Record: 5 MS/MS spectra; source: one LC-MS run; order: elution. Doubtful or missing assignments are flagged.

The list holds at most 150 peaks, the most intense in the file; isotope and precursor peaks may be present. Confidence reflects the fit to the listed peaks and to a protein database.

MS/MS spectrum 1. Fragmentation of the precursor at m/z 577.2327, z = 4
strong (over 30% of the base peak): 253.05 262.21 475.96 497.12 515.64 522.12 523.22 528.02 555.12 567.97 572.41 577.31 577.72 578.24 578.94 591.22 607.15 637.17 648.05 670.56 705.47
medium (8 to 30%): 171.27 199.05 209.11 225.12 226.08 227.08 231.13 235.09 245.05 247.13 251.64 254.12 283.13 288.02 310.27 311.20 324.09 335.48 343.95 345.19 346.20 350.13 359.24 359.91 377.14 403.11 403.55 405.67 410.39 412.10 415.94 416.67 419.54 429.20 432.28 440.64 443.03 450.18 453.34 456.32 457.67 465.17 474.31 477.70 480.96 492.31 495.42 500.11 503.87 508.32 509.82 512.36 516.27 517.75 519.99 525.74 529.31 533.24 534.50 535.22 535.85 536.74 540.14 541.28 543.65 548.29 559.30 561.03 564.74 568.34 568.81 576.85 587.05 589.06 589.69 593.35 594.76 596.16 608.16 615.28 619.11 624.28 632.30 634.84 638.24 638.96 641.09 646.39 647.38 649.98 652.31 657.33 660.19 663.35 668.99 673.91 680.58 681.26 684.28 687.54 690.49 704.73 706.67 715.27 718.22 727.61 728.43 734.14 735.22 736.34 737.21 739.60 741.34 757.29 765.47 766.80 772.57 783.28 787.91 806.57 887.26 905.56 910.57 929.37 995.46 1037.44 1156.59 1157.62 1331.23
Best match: unassigned
Neutral mass: 2304.902 Da

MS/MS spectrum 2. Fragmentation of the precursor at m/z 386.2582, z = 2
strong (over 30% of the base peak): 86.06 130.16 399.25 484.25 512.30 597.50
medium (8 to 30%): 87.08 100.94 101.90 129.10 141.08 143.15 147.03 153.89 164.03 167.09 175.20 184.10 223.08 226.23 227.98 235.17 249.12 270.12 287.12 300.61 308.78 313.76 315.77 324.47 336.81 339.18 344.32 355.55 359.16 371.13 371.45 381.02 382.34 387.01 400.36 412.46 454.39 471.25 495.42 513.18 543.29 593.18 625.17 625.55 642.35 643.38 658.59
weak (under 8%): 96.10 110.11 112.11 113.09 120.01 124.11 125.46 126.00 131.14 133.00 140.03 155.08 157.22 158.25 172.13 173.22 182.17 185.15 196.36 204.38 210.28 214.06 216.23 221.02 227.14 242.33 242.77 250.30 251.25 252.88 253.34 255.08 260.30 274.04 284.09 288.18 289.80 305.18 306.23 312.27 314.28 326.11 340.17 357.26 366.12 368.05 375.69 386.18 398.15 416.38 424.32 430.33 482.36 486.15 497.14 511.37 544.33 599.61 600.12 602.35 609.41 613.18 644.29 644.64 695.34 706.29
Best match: unknown
Neutral mass: 770.502 Da

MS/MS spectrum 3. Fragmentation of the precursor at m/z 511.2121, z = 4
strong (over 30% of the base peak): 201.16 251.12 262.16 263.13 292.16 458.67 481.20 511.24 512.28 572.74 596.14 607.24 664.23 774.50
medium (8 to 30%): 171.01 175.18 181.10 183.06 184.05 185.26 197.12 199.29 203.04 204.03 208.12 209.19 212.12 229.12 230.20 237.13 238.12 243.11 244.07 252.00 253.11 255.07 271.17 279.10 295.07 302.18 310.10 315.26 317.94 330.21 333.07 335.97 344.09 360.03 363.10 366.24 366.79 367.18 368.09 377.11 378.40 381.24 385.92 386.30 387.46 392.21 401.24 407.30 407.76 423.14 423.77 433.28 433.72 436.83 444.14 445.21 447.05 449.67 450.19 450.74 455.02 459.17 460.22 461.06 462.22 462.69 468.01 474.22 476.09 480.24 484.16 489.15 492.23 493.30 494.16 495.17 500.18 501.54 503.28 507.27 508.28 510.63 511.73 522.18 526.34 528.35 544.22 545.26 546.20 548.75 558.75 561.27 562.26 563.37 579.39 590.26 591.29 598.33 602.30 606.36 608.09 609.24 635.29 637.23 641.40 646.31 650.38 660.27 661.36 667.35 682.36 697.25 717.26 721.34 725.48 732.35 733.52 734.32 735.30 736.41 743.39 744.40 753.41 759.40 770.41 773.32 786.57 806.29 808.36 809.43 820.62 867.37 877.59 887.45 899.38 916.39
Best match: unassigned
Neutral mass: 2040.819 Da

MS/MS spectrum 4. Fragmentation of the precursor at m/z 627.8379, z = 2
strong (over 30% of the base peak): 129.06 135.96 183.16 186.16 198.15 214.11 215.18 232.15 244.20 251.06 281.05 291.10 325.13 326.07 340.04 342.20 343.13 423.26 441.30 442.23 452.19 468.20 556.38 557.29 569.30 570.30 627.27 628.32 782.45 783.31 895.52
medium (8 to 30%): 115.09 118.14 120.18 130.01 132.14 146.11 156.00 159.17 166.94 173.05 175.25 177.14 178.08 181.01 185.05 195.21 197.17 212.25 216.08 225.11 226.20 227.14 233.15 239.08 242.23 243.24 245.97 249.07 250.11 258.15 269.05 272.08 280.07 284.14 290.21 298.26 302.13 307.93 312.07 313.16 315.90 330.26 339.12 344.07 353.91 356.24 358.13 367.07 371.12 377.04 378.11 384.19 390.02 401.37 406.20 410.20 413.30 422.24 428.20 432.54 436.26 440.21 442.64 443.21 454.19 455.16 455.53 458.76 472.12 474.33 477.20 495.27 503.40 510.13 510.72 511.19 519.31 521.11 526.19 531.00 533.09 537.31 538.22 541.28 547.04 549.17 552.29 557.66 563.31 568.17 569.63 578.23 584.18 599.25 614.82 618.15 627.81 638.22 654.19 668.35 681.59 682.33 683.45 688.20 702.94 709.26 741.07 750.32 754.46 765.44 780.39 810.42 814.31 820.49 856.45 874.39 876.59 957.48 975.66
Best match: unassigned
Neutral mass: 1253.661 Da

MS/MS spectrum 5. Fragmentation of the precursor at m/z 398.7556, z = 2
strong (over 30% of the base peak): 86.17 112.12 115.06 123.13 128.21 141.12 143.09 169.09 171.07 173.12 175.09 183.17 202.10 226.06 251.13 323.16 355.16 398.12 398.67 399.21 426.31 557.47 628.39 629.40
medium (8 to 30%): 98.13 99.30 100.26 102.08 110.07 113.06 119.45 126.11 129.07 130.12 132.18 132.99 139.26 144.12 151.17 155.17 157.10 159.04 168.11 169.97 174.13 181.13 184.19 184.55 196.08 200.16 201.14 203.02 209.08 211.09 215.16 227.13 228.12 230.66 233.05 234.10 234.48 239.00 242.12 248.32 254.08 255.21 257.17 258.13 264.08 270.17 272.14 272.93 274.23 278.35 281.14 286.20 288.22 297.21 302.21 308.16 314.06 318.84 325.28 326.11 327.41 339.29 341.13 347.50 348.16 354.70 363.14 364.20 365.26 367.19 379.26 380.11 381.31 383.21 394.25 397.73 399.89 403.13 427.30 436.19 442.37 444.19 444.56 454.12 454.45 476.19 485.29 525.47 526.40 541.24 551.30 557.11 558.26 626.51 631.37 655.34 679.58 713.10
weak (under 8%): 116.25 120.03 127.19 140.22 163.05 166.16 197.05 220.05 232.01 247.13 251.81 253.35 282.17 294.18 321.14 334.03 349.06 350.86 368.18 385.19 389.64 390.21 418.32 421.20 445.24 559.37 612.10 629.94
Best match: AVALVAPR
P(correct): 80%
Neutral mass: 795.497 Da
Peak annotations: 175.09 is y1 +R, 272.14 is y2 +P, 442.37 is y4 +VA, 626.51 is y6 +AL, 171.07 is b2 +AV, 242.12 is b3 +A, 355.16 is b4 +L, 143.09 is a2, 86.17 is imm. L/I

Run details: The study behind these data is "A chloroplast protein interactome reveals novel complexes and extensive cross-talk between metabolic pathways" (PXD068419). The sample analysed here came from Chlamydomonas reinhardtii. Experimental condition: material: cells; genotype: expressing Venus-3xFLAG-tagged chloroplast protein; treatment: anti-FLAG affinity purification; medium: TP medium, air bubbling, 150 umol photons m-2 s-1 light; extract: FLAG pull-down eluate, in-gel tryptic digest. Protein cleavage by trypsin. The mass spectrometer was Orbitrap Fusion Lumos. Low-resolution MS/MS; allow 0.5 m/z on fragment masses.